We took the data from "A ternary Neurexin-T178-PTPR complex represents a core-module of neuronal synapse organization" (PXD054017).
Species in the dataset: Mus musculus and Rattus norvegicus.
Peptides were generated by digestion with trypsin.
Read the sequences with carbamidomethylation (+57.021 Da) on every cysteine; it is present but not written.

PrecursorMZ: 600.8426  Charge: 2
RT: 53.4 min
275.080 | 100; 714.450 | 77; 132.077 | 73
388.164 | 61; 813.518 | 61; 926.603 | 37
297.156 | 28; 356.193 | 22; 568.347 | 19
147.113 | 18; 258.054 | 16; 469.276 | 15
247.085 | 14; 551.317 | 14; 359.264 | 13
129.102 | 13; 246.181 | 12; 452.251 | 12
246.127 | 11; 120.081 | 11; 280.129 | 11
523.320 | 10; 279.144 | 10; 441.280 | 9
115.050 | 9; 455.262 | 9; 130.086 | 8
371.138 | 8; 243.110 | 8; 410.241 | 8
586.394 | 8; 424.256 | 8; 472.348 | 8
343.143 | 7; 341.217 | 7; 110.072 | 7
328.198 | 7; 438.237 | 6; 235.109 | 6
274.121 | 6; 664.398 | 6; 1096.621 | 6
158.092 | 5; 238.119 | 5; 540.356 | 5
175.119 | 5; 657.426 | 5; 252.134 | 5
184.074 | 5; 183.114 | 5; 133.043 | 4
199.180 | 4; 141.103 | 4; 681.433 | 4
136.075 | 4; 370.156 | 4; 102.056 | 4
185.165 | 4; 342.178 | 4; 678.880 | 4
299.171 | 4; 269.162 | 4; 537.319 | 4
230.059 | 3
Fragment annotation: [(147.11, "y(1)"), (246.18, "y(2)"), (359.26, "y(3)"), (472.35, "y(4)"), (586.39, "y(5)"), (657.43, "y(6)"), (714.45, "y(7)"), (813.52, "y(8)"), (926.60, "y(9)"), (275.08, "b(2)"), (388.16, "b(3)"), (129.10, "y(1)-H2O"), (130.09, "y(1)-NH3"), (258.05, "b(2)-NH3"), (370.16, "b(3)-H2O"), (371.14, "b(3)-NH3"), (247.09, "a(2)"), (243.11, "int. GAN"), (246.13, "int. CL-CO"), (274.12, "int. CL"), (299.17, "int. ANL"), (341.22, "int. NLL"), (342.18, "int. VGAN"), (356.19, "int. GANL"), (133.04, "immonium C(cam)")]
Possible sequences:
* NCLVGANLLVK (confident, 99%)
Calculated mass: 1199.6696 Da
Mass error: +0.8 ppm
Intensity explained: 59%
Bonds covered: 9 of 10
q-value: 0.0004
Neutral mass: 1199.671 Da
Stretches of unproven order: N1-C2